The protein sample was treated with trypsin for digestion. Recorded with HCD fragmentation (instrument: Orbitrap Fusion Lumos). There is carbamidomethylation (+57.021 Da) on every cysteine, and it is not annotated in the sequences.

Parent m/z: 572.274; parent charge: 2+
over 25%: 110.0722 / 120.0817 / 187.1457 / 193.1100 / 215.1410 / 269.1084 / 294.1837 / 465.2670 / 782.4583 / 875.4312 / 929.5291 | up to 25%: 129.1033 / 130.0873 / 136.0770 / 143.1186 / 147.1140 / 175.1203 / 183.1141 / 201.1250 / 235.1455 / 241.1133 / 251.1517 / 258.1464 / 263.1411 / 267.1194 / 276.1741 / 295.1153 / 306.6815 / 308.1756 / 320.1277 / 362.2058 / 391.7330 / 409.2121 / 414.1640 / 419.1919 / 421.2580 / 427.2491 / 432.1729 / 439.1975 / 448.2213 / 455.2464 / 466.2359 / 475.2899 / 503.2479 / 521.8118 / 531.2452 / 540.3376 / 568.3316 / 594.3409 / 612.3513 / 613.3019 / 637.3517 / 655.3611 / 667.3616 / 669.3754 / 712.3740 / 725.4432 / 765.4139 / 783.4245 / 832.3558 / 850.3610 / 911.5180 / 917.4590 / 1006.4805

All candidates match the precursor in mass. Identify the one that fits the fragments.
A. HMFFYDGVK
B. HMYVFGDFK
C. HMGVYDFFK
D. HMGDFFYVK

The answer is B, HMYVFGDFK.

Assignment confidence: almost certain, 99%
Assignments: 110.0722 -> imm. H; 120.0817 -> imm. F; 129.1033 -> y1-H2O; 130.0873 -> y1-NH3; 136.0770 -> imm. Y; 147.1140 -> y1; 241.1133 -> a2; 269.1084 -> b2; 276.1741 -> y2-H2O; 294.1837 -> y2; 320.1277 -> internal-FGD; 409.2121 -> y3; 414.1640 -> b3-H2O; 432.1729 -> b3; 448.2213 -> y4-H2O; 466.2359 -> y4; 503.2479 -> a4; 531.2452 -> b4; 613.3019 -> y5; 712.3740 -> y6; 832.3558 -> b7-H2O; 850.3610 -> b7; 875.4312 -> y7; 1006.4805 -> y8